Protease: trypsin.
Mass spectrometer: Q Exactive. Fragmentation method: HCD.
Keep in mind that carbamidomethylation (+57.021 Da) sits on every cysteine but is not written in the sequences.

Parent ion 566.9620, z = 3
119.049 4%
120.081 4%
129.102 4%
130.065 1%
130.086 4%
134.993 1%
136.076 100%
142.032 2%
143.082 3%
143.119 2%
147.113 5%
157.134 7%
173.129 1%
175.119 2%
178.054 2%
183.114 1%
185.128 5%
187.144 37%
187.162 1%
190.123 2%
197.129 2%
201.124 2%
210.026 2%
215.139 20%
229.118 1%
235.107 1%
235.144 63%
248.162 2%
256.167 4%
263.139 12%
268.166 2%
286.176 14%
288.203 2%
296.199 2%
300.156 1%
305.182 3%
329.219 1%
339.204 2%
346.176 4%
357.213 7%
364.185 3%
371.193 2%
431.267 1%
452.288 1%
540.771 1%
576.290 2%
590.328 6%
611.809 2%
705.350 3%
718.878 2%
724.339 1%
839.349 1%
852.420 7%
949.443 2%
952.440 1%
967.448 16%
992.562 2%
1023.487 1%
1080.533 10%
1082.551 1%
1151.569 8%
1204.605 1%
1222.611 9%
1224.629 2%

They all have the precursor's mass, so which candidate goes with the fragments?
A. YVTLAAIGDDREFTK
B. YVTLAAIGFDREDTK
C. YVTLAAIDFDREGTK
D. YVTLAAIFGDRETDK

C: YVTLAAIDFDREGTK. The counts of b and y ions that match are 12 for A, 12 for B, 16 for C and 11 for D.

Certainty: high
Marked peaks: 136.076 imm. Y | 235.144 a2 | 187.144 int TL-CO | 215.139 int TL | 967.448 y8 | 286.176 int TLA | 263.139 b2 | 1080.533 y9 | 1222.611 y11 | 1151.569 y10 | 852.420 y7 | 357.213 int TLAA | 157.134 int LA-CO | 590.328 y5 | 185.128 int LA | 147.113 y1 | 129.102 y1-H2O | 130.086 y1-NH3 | 346.176 b3-H2O | 256.167 int LAA | 120.081 imm. F | 305.182 y3 | 364.185 b3 | 143.082 int AA | 705.350 y6 | 268.166 int TLA-H2O | 201.124 int VT | 949.443 y8-H2O | 718.878 y13 2+ | 248.162 y2 | 611.809 y11 2+ | 576.290 y10 2+ | 371.193 int AAID | 197.129 int TL-H2O | 300.156 int AID | 229.118 int ID | 183.114 int VT-H2O | 173.129 int VT-CO | 540.771 y9 2+ | 1204.605 y11-H2O